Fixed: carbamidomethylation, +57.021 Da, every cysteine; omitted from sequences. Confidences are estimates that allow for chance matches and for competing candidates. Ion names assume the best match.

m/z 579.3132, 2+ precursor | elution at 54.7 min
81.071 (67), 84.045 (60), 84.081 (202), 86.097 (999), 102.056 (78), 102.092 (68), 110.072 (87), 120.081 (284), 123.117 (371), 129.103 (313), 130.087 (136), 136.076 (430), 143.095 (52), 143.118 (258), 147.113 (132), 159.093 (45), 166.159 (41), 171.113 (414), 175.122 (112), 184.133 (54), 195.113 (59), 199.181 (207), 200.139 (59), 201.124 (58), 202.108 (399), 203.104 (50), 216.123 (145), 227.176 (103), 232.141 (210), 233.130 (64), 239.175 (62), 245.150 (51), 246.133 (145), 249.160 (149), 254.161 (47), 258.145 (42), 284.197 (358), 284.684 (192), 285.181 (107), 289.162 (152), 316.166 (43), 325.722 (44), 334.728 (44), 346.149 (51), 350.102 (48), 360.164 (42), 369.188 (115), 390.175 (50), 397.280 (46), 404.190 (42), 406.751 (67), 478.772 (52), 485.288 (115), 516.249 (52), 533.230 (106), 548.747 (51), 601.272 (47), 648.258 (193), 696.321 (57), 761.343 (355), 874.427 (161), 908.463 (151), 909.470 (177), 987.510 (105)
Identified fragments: 175.122: y1 +R | 232.141: y2 +G | 289.162: y3 +G | 404.190: y4 +D | 533.230: y5 +E | 648.258: y6 +D | 761.343: y7 +L | 874.427: y8 +I | 987.510: y9 +L | 171.113: b2 +AV | 284.197: b3 +L | 397.280: b4 +I | 143.118: a2 | 199.181: internal-LI-28 | 227.176: internal-LI | 84.045: immonium E-18 | 86.097: immonium L/I | 102.056: immonium E
Likeliest peptide: AVLILDEDGGR
Confidence: 99%
Matched intensity: 44%
Bond coverage: 9 of 10
Protein match: Coatomer subunit zeta (CPC4, D7G402)
Measured neutral mass: 1156.612 Da

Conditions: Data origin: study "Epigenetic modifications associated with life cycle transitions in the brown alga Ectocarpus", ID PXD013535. In terms of species, the sample is from Ectocarpus siliculosus. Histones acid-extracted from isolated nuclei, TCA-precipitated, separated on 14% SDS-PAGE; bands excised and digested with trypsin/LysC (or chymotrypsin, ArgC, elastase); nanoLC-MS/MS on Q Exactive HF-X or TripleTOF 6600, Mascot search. Enzyme used for proteolysis: trypsin. Fragmentation: HCD; instrument: Q Exactive HF-X.